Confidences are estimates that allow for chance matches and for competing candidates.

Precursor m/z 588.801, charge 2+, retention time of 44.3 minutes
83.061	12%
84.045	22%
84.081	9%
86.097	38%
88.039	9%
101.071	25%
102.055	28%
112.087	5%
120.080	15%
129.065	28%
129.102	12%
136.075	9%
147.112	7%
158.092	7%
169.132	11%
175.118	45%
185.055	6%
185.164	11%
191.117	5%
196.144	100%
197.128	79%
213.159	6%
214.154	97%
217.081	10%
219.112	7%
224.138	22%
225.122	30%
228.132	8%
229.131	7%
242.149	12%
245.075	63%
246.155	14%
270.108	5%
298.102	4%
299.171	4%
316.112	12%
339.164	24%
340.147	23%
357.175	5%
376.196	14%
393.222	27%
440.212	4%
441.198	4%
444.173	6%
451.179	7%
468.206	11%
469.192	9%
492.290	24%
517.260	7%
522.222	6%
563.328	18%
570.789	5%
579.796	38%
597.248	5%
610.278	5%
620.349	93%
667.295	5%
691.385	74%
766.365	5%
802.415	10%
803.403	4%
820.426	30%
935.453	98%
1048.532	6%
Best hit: QIDEAGAVFAR
P(correct): 0.99
Elemental formula: C51H81N15O17 | Theoretical neutral mass: 1175.5935 Da | Protein match: L-allo-threonine aldolase (ltaA, A0A0K2GAZ3) | Residues the ladder does not order: none
Assignments:
y9	935.453
a2	214.154
y6	620.349
y7	691.385
int. DE	245.075
y1	175.118
imm. L/I	86.097
precursor-H2O 2+	579.796
b2-NH3	225.122
y8	820.426
imm. E	102.055
int. AG	129.065
y3	393.222
a1	101.071
y4	492.290
b3-H2O	339.164
b3-NH3	340.147
b2-H2O	224.138
imm. E-H2O	84.045
y5	563.328
imm. F	120.080
y2	246.155
y3-NH3	376.196
b2	242.149
int. DEA	316.112
b4-H2O	468.206
y8-H2O	802.415
int. DE-CO	217.081
imm. D	88.039
b4-NH3	469.192
int. GAV	228.132
y2-NH3	229.131
y1-NH3	158.092
int. FA	219.112
y10	1048.532
int. FA-CO	191.117
b6-NH3	597.248
imm. R-NH3	112.087
b7-H2O	667.295
b3	357.175
b8-H2O	766.365
y8-NH3	803.403
int. DEA-H2O	298.102
int. AGAV	299.171

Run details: Species sampled: Nitrospira moscoviensis. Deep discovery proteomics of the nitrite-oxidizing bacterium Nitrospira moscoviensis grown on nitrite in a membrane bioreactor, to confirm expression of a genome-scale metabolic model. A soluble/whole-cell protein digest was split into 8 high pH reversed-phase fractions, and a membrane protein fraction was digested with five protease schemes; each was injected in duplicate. Experimental condition: run type: fraction series; strain: M-1; genome: NZ_CP011801.1; material: cells; medium: NOB mineral salts medium with nitrite; setting: membrane bioreactor, steady state; extract: soluble protein fraction, high pH reversed-phase fractionated; fraction: high pH fraction 3. Cleavage enzyme: trypsin. Instrument | Q Exactive.